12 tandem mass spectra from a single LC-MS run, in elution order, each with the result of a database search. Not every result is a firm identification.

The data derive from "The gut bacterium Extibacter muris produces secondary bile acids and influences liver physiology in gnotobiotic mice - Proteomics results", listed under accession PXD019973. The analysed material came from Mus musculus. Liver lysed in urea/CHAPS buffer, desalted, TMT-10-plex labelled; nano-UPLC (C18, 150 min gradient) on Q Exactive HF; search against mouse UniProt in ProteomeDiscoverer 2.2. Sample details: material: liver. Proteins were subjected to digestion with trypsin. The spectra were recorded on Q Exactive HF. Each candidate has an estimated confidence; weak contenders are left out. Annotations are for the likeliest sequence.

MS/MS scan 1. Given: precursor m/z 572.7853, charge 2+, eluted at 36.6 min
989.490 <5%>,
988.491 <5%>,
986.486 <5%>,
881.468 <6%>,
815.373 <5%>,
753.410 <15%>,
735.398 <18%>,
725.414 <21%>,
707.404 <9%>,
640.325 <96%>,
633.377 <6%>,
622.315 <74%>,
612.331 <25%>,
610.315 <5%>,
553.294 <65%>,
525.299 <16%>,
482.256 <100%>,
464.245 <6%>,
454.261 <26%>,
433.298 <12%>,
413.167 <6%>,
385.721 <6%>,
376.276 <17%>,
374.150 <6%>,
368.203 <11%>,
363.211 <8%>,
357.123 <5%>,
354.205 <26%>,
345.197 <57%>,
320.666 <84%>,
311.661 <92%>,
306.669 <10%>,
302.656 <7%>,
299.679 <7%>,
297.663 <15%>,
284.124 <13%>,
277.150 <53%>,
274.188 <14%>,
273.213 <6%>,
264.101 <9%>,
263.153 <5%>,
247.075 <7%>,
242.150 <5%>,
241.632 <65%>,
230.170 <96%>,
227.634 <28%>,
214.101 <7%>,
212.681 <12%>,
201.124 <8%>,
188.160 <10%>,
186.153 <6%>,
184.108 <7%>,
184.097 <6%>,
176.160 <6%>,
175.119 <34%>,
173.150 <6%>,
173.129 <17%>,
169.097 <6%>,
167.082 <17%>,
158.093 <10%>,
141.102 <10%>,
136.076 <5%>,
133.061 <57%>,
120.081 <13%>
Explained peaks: y1 133.06; int SI-CO 173.13; int SI 201.12; intact tag 230.17; int IQ 242.15; y2-NH3 247.08; y2 264.10; b4-H2O++ 311.66; b4++ 320.67; b1 345.20; b5-H2O++ 368.20; y3-H2O 374.15; a2 454.26; b2-H2O 464.25; b2 482.26; a3 525.30; b3 553.29; a4 612.33; b4-H2O 622.32; b4 640.33; a5 725.41; b5-H2O 735.40; b5 753.41; b6 881.47
Plausible peptides:
* [+229.1629]-DHASIQMN | 99%
Share of listed intensity explained: 65%; Measured neutral mass: 1143.556 Da; Peptide ends: one end was not made by the enzyme

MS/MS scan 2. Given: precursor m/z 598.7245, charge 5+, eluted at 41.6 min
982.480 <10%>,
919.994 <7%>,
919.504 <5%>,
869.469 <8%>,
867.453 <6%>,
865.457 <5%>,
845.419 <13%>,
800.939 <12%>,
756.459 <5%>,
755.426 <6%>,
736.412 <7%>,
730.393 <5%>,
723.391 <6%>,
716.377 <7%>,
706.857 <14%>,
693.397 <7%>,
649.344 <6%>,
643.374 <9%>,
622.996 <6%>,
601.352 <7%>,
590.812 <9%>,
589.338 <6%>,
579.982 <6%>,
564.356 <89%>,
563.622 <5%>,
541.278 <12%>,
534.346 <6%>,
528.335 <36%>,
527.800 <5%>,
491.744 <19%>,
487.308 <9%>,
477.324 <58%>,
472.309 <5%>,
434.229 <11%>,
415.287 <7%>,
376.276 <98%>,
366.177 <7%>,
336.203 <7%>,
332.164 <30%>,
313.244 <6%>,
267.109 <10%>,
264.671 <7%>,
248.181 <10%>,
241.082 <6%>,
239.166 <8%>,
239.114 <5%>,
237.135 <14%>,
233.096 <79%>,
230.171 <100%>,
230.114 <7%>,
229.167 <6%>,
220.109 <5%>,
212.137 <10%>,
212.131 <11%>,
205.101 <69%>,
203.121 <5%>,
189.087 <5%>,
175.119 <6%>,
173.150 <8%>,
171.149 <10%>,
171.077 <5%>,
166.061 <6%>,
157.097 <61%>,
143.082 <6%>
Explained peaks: int ST-H2O 171.08; int ST 189.09; a2 205.10; intact tag 230.17; b2 233.10; int VH 237.14; int HE-CO 239.11; y2++ 239.17; int HE 267.11; b3 332.16; int VVH 336.20; int VHE 366.18; y1 376.28; int GK[+229.1629] 415.29; int GK[+229.1629]G 472.31; y2 477.32; int EK[+229.1629] 487.31; b7++ 527.80; y3 564.36; int K[+229.1629]QD 601.35; b9++ 649.34; y4 693.40; b10++ 706.86; int K[+229.1629]QDD 716.38; b16+++ 723.39; int EK[+229.1629]QD 730.39
Plausible peptides:
* TMVVHEK[+229.1629]QDDLGK[+229.1629]GGNEESTK[+229.1629] | 99%
Share of listed intensity explained: 63%; Protein match: Superoxide dismutase [Cu-Zn] (Sod1, P08228); Measured neutral mass: 2988.586 Da

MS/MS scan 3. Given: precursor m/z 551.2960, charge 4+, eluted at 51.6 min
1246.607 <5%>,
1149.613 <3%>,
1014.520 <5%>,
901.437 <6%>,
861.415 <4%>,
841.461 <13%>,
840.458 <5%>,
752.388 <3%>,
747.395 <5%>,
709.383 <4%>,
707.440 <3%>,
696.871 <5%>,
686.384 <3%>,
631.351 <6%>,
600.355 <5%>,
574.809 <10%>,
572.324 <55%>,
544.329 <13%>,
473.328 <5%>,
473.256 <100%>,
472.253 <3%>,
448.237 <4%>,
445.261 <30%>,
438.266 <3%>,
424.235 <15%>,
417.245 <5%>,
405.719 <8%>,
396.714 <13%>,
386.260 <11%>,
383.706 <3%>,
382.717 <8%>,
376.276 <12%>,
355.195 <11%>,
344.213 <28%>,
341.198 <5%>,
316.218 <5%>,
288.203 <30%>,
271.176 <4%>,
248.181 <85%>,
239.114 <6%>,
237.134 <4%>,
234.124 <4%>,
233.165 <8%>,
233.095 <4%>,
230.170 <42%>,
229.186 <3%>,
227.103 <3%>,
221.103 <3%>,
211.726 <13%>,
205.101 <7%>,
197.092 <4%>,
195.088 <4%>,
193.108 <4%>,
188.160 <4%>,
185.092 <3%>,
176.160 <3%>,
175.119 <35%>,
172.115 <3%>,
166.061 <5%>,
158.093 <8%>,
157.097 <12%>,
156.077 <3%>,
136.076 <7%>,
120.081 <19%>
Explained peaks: y1-NH3 158.09; y1 175.12; int TM-CO 205.10; int HT-H2O 221.10; intact tag 230.17; int TM 233.10; int VH 237.13; int HT 239.11; a1 316.22; b1 344.21; b4++ 355.20; b5-H2O++ 396.71; b5++ 405.72; a2 445.26; y8-H2O++ 472.25; b2 473.26; a3 544.33; b3 572.32; b4 709.38
Plausible peptides:
* [+229.1629]-NEVHTMLGQSTEEIRAR as its M+2 isotope | 30%
* something else | 70%
Measured neutral mass: 2201.155 Da (M+2 peak)

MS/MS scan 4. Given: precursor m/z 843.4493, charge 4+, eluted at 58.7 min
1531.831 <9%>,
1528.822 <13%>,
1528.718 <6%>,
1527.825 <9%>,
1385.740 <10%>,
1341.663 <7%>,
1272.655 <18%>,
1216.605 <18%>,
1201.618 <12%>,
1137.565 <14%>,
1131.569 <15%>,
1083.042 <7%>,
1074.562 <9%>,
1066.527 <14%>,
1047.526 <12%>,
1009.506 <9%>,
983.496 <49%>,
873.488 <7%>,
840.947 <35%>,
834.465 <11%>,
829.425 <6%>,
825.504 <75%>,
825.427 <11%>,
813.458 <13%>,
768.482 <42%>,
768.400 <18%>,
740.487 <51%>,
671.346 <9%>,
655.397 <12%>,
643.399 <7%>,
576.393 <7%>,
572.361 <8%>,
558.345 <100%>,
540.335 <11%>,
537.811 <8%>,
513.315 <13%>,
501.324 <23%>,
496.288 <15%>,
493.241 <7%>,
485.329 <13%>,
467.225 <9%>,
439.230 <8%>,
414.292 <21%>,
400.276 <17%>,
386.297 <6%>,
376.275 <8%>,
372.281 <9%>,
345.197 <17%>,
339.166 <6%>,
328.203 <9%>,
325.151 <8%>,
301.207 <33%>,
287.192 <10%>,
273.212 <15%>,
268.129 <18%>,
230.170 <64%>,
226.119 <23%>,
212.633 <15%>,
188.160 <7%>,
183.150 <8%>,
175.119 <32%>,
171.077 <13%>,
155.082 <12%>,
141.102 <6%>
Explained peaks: y1 175.12; int GPA 226.12; intact tag 230.17; int GPP[+15.9949] 268.13; b1 287.19; int GPP[+15.9949]G 325.15; int P[+15.9949]GPA 339.17; a2 372.28; b2 400.28; int P[+15.9949]GPAGA 467.23; int PP[+15.9949]GPAG 493.24; b3 501.32; b4-H2O 540.34; b4 558.35; int K[+229.1629]GEV 643.40; b5 655.40; a6 740.49; b6 768.48; b7 825.50; y11 983.50; y21-NH3++ 1047.53; y22-NH3++ 1083.04; y23-NH3++ 1131.57; y25-NH3++ 1216.61
Plausible peptides:
* [+229.1629]-GLTGPIGPP[+15.9949]GPAGANGEK[+229.1629]GEVGPPGPSGSTGAR | 30%
* something else | 70%
Measured neutral mass: 3369.768 Da

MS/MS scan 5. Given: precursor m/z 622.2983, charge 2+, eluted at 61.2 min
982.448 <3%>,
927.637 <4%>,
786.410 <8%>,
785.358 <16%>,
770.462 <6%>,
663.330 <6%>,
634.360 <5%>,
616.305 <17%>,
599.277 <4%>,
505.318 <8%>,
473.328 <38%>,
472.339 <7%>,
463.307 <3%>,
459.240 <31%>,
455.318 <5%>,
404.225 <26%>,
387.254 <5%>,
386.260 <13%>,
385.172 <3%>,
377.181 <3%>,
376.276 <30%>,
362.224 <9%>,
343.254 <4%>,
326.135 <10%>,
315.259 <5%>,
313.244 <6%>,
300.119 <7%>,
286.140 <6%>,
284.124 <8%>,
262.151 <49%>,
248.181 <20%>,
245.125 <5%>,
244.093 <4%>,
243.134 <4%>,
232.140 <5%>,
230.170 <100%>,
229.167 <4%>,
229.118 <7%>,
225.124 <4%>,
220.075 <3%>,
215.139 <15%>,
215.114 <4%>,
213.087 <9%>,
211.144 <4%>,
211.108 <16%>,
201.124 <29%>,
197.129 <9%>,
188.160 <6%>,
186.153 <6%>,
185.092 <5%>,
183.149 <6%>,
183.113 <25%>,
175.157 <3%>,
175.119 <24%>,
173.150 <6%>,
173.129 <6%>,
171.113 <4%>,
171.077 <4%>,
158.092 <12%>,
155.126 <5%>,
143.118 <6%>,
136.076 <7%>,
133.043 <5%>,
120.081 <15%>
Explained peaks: imm. F 120.08; y1-NH3 158.09; y1 175.12; intact tag 230.17; y2-NH3 245.13; y2 262.15; y3 377.18; b3 459.24; b5 663.33; y7 785.36; b8 982.45
Plausible peptides:
* [+229.1629]-GGN[+0.9840]FGFGDSR | 95%
Share of listed intensity explained: 36%; Protein match: Heterogeneous nuclear ribonucleoproteins A2/B1 (Hnrnpa2b1, O88569); Measured neutral mass: 1242.582 Da

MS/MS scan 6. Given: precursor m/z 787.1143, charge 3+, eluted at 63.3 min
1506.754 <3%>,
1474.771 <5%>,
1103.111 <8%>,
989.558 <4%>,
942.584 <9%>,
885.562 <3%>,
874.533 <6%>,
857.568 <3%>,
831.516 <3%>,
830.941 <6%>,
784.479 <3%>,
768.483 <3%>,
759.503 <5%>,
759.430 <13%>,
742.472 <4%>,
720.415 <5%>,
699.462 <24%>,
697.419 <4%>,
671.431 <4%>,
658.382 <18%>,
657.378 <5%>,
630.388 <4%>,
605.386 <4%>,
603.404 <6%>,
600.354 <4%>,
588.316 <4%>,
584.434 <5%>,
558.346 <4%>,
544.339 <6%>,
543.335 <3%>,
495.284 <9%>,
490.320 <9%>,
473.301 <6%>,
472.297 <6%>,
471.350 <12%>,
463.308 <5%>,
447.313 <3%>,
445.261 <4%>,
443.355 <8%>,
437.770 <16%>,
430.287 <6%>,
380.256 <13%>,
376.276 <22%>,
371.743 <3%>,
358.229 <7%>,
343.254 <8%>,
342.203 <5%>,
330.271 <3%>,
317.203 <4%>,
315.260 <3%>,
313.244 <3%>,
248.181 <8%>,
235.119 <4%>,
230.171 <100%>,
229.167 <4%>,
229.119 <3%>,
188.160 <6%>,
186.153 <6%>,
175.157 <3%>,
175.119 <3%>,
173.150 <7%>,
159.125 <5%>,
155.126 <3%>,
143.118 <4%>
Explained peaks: intact tag 230.17; a1 330.27; int ILD 342.20; y4-NH3++ 371.74; y1 376.28; y4++ 380.26; y5++ 437.77; a2 443.36; b2 471.35; y2 490.32; y6++ 495.28; b3 584.43; y8++ 588.32; y3 603.40; b4 699.46; y4-NH3 742.47; y4 759.50; b5-H2O 768.48; y13++ 830.94; a6 857.57; y5 874.53; b6 885.56; b7 942.58; y6 989.56; y11 1474.77
Plausible peptides:
* K[+229.1629]ILDSVGIEADDDRLNK[+229.1629] | 95%
* [+229.1629]-KILDSVGIEADDDRLNK[+229.1629] | 5%
The doubt is over which residue is modified.
Share of listed intensity explained: 59%; Protein match: Large ribosomal subunit protein P2 (Rplp2, P99027); Measured neutral mass: 2358.321 Da

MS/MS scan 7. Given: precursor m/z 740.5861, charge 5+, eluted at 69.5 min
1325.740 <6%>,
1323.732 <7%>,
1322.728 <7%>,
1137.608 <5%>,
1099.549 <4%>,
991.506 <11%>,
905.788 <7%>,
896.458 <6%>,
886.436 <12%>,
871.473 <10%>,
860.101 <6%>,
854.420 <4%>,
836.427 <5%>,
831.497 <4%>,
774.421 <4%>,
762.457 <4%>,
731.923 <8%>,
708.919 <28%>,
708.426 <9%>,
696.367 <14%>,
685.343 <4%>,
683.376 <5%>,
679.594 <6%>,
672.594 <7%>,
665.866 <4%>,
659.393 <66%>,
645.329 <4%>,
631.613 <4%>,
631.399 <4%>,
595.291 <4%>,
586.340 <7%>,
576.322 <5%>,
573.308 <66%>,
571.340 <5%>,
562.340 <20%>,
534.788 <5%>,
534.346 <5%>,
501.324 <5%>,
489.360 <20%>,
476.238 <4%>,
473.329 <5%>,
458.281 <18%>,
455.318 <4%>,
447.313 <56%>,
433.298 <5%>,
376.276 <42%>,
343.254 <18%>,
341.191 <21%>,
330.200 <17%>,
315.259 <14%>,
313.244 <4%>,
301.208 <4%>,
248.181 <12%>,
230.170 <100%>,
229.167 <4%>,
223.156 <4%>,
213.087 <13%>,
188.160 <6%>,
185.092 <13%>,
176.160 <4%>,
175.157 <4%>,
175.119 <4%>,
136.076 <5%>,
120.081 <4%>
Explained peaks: int DP-CO 185.09; int DP 213.09; intact tag 230.17; a1 315.26; y4++ 330.20; b1 343.25; y1 376.28; y2 447.31; int K[+229.1629]P 455.32; b2 458.28; y3 562.34; b3 573.31; y11+++ 576.32; y4 659.39; b8++ 665.87; y10++ 685.34; y5 774.42; b11++ 836.43; b16+++ 860.10; y6 871.47; b6 886.44; b17+++ 905.79
Plausible peptides:
* [+229.1629]-IDDPTDSK[+229.1629]PEDWDK[+229.1629]PEHIPDPDAK[+229.1629] with a sodium ion in place of a proton (+21.982 Da); the site is not settled | 90%
Protein match: Calreticulin (Calr, P14211); Measured neutral mass: 3697.894 Da

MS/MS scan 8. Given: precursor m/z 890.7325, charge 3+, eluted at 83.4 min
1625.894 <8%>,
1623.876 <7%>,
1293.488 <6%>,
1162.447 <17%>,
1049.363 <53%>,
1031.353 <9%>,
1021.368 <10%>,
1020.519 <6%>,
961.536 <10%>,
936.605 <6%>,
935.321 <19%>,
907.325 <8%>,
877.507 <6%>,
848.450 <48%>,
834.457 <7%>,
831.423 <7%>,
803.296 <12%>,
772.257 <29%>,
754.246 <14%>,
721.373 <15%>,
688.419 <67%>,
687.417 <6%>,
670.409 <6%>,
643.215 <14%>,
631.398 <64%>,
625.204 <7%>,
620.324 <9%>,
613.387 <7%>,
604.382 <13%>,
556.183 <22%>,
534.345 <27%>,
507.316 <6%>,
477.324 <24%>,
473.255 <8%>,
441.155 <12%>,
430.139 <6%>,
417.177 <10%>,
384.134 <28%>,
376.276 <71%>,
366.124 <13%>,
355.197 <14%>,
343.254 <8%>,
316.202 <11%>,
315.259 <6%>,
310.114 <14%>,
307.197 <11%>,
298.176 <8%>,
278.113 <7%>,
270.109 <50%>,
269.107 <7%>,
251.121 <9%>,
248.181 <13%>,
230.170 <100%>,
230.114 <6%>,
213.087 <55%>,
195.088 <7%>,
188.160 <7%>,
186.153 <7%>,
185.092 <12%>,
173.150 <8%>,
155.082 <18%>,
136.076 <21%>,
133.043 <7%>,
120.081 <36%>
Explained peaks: imm. F 120.08; imm. C(cam) 133.04; imm. Y 136.08; int GP 155.08; int PD-CO 185.09; int HG 195.09; int PD 213.09; intact tag 230.17; int MH 269.11; int GPD 270.11; int YN 278.11; y4-H2O++ 307.20; int HGD 310.11; y4++ 316.20; b3-H2O 366.12; y1 376.28; b3 384.13; int FGPD 417.18; b4 441.16; y2 477.32; y3 534.35; b5 556.18; y4-H2O 613.39; b6-H2O 625.20; y4 631.40; b6 643.22; y5-H2O 670.41; y5 688.42; b7-H2O 754.25; b7 772.26; y6-NH3 831.42; y6 848.45; a8 907.33; b8 935.32; y7 961.54; a9 1021.37; b9-H2O 1031.35; b9 1049.36; b10 1162.45; b11 1293.49
Plausible peptides:
* DMHGDSEYNIMFGPDIC[+57.0215]GPGTK[+229.1629] | 99%
Share of listed intensity explained: 83%; Protein match: Calreticulin (Calr, P14211); Measured neutral mass: 2669.176 Da

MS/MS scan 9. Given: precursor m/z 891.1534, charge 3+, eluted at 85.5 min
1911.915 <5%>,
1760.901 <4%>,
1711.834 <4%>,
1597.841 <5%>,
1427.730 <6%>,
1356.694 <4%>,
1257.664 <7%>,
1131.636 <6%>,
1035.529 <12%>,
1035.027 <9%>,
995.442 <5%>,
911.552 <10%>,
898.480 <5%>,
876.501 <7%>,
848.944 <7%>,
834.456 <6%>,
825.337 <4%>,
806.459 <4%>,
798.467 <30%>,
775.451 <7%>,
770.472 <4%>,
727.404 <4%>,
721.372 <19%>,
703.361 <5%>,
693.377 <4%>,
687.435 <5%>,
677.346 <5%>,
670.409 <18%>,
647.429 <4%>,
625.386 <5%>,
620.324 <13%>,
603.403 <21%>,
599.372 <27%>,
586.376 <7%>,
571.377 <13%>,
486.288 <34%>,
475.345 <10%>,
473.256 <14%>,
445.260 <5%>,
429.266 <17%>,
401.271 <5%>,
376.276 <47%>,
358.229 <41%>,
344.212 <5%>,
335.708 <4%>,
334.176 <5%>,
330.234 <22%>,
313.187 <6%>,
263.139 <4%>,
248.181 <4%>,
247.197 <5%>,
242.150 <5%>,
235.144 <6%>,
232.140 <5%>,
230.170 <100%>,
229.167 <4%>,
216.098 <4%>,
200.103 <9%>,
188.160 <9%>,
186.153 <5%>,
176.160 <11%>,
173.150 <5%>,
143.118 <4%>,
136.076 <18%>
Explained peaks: imm. Y 136.08; int AQ 200.10; int TN 216.10; intact tag 230.17; int QL 242.15; int IAQ 313.19; a1 330.23; int LYG 334.18; b1 358.23; y1 376.28; a2 401.27; b2 429.27; y2 475.35; b3 486.29; a4 571.38; y3-NH3 586.38; b4 599.37; y3 603.40; b5 670.41; a6 770.47; b6 798.47; y6 898.48; b7 911.55; b9 1131.64; y11 1356.69; y12 1427.73; y14 1597.84; y15 1760.90
Plausible peptides:
* [+229.1629]-QAGIAQLYGIAGSTNVTGDQVK[+229.1629] plus a sodium ion in place of a proton (+21.982 Da), site not determined | 90%
Protein match: Fructose-1,6-bisphosphatase 1 (Fbp1, Q9QXD6); Measured neutral mass: 2670.438 Da

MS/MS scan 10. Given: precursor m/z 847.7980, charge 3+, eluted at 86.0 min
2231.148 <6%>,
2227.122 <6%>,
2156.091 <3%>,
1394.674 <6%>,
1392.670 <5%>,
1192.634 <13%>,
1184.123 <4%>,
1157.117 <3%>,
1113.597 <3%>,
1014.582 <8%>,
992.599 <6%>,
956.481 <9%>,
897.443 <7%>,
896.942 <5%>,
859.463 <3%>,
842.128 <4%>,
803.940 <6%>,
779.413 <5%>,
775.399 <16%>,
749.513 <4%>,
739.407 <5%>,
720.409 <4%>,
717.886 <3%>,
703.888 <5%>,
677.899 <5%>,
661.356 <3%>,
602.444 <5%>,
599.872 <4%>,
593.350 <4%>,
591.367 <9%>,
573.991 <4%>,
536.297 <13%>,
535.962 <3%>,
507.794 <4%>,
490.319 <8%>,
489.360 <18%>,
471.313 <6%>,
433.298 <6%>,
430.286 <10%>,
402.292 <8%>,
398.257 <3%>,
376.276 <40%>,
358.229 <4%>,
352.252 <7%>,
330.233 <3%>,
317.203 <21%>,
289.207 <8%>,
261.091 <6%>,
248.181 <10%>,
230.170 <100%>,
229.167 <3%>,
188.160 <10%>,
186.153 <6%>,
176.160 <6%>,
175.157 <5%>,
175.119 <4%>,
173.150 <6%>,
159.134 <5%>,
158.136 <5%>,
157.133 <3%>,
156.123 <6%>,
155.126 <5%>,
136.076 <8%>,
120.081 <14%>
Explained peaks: imm. F 120.08; imm. Y 136.08; intact tag 230.17; a1 289.21; b1 317.20; y1 376.28; a2 402.29; b2 430.29; y2 489.36; y6++ 507.79; b3 593.35; y3 602.44; y4 749.51; b5 779.41; parent-NH3+++ 842.13; b11++ 896.94; b11++ 13C 897.44; y6 1014.58
Plausible peptides:
* [+229.1629]-SIYGEK[+229.1629]FEDENFILK[+229.1629] with a sodium ion in place of a proton (+21.982 Da) (unlocalised) | 90%
Protein match: Peptidyl-prolyl cis-trans isomerase A (Ppia, P17742); Measured neutral mass: 2540.372 Da

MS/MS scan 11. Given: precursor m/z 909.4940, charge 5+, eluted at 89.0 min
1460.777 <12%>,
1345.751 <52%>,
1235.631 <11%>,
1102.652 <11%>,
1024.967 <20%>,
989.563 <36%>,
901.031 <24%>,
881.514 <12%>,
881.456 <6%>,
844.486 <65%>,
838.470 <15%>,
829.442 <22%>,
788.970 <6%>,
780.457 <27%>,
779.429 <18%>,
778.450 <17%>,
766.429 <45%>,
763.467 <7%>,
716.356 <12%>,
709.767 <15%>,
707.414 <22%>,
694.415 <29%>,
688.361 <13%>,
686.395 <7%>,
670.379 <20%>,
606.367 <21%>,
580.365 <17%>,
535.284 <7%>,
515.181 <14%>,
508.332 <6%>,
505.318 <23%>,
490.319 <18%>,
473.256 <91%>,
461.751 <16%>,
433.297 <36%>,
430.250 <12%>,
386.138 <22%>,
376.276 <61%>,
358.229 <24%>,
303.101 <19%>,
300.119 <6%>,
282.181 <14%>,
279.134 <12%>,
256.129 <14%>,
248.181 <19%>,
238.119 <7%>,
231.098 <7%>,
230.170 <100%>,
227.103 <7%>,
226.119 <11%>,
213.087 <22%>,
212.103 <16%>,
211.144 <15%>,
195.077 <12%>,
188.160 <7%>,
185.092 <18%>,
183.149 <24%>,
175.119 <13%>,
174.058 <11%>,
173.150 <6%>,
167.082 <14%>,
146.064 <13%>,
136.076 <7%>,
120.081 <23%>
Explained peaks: intact tag 230.17; int PSA-H2O 238.12; int PSA 256.13; int PLA 282.18; int SDP 300.12; y1 376.28; y2 505.32; b5++ 508.33; y3 606.37; b9++ 694.42; y4 707.41; y5 778.45; b11++ 780.46; b12++ 844.49; b13++ 901.03; y10 1235.63
Plausible peptides:
* [+229.1629]-TLDK[+229.1629]VSLGDTAQIPSALQGPQATPLAASDPSDSAATTEK[+229.1629] as its M+3 isotope | 90%
Share of listed intensity explained: 34%; Protein match: Partner of Y14 and mago (Pym1, Q8CHP5); Measured neutral mass: 4542.434 Da (M+3 peak)

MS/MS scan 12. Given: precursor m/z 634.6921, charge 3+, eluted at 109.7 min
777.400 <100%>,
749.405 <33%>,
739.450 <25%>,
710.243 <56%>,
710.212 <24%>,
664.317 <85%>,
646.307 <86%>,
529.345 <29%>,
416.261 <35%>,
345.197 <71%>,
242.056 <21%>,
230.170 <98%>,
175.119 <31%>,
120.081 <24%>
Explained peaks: y1 175.12; intact tag 230.17; b1 345.20; y4 416.26; y5 529.35; b4-H2O 646.31; b4 664.32; y7-NH3 739.45; a5 749.41; b5 777.40
Plausible peptides:
* [+229.1629]-N[+0.9840]TMSLLAANNLLAGLR | 90%
Share of listed intensity explained: 83%; Protein match: Glyoxylate reductase/hydroxypyruvate reductase (Grhpr, Q91Z53); Measured neutral mass: 1901.054 Da